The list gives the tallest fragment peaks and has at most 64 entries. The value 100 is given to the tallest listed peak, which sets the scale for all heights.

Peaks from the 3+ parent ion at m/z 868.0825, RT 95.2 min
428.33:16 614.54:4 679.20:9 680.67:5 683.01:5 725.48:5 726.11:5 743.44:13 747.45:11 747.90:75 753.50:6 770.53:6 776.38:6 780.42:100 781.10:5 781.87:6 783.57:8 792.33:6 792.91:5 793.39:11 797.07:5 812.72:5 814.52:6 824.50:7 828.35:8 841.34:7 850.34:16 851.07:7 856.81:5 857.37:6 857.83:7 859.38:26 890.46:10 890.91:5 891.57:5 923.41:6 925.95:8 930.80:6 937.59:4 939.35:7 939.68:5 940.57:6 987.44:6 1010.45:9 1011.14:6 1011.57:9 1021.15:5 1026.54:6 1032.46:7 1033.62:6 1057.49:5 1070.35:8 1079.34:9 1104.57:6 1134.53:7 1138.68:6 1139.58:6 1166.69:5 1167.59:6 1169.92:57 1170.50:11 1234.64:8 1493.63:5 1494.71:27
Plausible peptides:
  TYPQGFHPPDEVTNEFESVPLAK (90%)
Calculated mass: 2601.2387 Da
Precursor mass error: -5.0 ppm
Matched intensity: 45%
Cleavages seen: 8 of 22
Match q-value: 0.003
Protein match: MPN domain-containing protein (AB1Y20_021543, A0AB34JKX4)
Residues: 194-216
Organism: Prymnesium parvum
Ion assignments: y4 = 428.33 | y6 = 614.54 | y7-H2O = 725.48 | y7 = 743.44 | y20³⁺ = 747.90 | y21³⁺ or y14-H2O²⁺ = 780.42 | b14²⁺ = 792.33 | b15²⁺ = 856.81 | y8 = 890.46 | b19-H2O²⁺ or b19-NH3²⁺ = 1079.34 | y21²⁺ = 1169.92 | y11 = 1234.64

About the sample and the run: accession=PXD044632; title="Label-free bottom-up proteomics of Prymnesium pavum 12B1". The analysed material came from Prymnesium parvum. Proteins were subjected to digestion with trypsin. The fragmentation method was CID, and the measurements were made on Orbitrap Fusion. Fragment tolerance: 0.5 m/z.